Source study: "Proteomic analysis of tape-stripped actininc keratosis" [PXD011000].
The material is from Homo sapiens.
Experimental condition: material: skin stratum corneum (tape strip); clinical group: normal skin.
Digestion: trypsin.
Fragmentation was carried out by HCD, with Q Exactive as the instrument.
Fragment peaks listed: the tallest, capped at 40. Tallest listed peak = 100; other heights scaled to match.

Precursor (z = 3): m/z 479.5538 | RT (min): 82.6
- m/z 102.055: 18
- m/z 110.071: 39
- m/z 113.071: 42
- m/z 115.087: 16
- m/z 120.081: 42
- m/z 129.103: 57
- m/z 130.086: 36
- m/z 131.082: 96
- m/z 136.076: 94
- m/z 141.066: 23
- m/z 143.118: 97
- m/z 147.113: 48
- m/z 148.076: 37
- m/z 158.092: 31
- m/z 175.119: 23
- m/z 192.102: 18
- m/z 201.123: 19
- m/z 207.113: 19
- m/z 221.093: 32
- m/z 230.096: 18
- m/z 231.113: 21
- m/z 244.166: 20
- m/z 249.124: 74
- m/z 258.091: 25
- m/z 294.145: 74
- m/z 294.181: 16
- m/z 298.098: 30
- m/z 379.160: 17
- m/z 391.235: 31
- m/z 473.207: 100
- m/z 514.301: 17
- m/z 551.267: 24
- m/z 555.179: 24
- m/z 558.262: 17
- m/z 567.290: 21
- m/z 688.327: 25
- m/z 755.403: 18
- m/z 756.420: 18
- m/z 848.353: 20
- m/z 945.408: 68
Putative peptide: [+57.0215]-TYGLPC[+57.0215]HC[+57.0215]PFK
Assignment confidence: favoured, 70%
Annotated peaks:
473.207 → y7 2+
131.082 → a1
136.076 → imm(Y)
294.145 → a2
945.408 → y7
129.103 → y1-H2O
147.113 → y1
120.081 → imm(F)
110.071 → imm(H)
130.086 → y1-NH3
221.093 → YG internal
391.235 → y3
298.098 → C[+57.0215]H internal
258.091 → PC[+57.0215] internal
688.327 → y5
555.179 → PC[+57.0215]HC[+57.0215] internal
551.267 → y4
848.353 → y6
230.096 → PC[+57.0215]-CO internal
379.160 → b3
558.262 → y9 2+
294.181 → y2